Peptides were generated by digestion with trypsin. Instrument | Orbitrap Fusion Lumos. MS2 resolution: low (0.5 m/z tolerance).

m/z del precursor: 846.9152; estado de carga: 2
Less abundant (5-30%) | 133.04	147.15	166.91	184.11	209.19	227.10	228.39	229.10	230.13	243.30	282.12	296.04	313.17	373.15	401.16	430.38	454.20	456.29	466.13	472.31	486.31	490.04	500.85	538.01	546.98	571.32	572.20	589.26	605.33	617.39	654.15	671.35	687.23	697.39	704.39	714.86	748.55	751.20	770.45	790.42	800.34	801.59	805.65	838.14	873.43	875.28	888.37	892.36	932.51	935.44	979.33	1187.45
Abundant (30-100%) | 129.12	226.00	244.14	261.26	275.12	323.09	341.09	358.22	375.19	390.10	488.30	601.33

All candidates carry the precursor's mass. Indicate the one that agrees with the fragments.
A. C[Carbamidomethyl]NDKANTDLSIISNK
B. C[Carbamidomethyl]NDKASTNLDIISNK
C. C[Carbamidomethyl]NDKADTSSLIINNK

(C)
Matches (b and y ions) = 5 for A, 5 for B and 18 for C.

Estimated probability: 99%
Assignments: 147.15 (y1) | 261.26 (y2) | 375.19 (y3) | 488.30 (y4) | 601.33 (y5) | 275.12 (b2) | 390.10 (b3) | 589.26 (b5) | 704.39 (b6) | 892.36 (b8) | 979.33 (b9) | 129.12 (y1-H2O) | 244.14 (y2-NH3) | 358.22 (y3-NH3) | 373.15 (b3-NH3) | 571.32 (b5-H2O) | 687.23 (b6-NH3) | 875.28 (b8-NH3) | 133.04 (a1) | 838.14 (p-H2O²⁺)